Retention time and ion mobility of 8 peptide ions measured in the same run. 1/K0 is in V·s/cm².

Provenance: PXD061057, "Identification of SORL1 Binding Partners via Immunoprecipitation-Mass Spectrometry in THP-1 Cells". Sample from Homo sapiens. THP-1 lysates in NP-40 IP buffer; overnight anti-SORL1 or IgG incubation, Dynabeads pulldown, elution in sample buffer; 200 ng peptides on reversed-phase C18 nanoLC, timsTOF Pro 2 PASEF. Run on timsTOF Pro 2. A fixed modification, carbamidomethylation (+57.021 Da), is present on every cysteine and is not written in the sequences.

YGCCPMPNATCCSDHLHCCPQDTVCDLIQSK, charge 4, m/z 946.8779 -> 1/K0 0.938, RT 24.9 min
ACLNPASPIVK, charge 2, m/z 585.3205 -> 1/K0 0.902, RT 17.4 min
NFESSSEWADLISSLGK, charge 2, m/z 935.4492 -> 1/K0 1.124, RT 40.1 min
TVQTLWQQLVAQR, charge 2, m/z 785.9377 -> 1/K0 1.033, RT 35.4 min
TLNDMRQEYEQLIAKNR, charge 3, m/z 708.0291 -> 1/K0 0.940, RT 26.1 min
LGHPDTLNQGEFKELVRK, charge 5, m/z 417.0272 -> 1/K0 0.752, RT 18.9 min
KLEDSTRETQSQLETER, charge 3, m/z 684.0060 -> 1/K0 0.852, RT 10.1 min
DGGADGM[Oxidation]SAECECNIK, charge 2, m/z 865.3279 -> 1/K0 1.030, RT 8.5 min